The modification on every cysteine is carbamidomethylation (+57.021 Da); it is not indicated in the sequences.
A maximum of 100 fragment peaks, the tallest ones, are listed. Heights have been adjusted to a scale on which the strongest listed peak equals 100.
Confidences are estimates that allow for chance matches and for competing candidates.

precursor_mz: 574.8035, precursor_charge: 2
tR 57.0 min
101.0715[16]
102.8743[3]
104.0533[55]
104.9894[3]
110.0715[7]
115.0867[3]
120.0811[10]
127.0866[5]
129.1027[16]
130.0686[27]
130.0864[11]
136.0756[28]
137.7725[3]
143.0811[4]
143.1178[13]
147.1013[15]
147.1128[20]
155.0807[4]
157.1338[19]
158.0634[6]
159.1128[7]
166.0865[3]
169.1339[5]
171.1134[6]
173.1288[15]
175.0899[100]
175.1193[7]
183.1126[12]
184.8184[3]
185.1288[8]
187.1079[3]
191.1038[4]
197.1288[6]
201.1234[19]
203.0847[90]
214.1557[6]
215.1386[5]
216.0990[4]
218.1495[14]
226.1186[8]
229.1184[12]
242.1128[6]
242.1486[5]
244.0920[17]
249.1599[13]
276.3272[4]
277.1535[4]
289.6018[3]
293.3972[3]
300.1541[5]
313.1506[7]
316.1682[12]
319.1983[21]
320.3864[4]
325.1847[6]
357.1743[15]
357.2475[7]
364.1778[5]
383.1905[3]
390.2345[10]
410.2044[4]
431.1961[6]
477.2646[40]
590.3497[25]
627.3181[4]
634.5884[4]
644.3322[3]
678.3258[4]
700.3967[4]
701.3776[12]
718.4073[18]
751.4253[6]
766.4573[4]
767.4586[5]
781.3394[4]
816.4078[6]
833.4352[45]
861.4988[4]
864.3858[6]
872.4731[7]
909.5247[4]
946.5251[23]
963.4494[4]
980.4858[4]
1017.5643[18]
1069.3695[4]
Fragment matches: y1 147.1128, y2 218.1495, y3 319.1983, y4 390.2345, y5 477.2646, y6 590.3497, y7 718.4073, y8 833.4352, y9 946.5251, y10 1017.5643, b2 203.0847, b3 316.1682, b4 431.1961, y1-H2O 129.1027, y1-NH3 130.0864, y2-NH3 201.1234, y7-H2O 700.3967, y7-NH3 701.3776, y8-NH3 816.4078, a2 175.0899, internal AL-CO 157.1338, internal AL 185.1288, internal QI-CO 214.1557, internal DQ-CO 216.0990, internal LD 229.1184, internal QI 242.1486, internal DQ 244.0920, internal ALD 300.1541, internal LDQ 357.1743, imm. Q 101.0715, imm. M 104.0533
Top candidate: MALDQISATAK
Est. probability: 0.99
Next best: none
PTMs: none
Theoretical neutral mass: 1147.5907 Da
Matched intensity: 66%
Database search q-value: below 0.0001

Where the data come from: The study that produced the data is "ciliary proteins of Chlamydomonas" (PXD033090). The sample originates from Chlamydomonas reinhardtii. The study asks how different transition zone proteins control the protein composition of cilia in Chlamydomonas reinhardtii. Cilia were isolated from wild type and three transition zone mutants (tctn1, cep290, nphp4) and profiled by label-free proteomics. The sample: strain: 21gr (CC-1690, mt+); genotype: wild type; material: cilia. The digestion used trypsin. The spectra come from Q Exactive HF, and fragmentation was by HCD.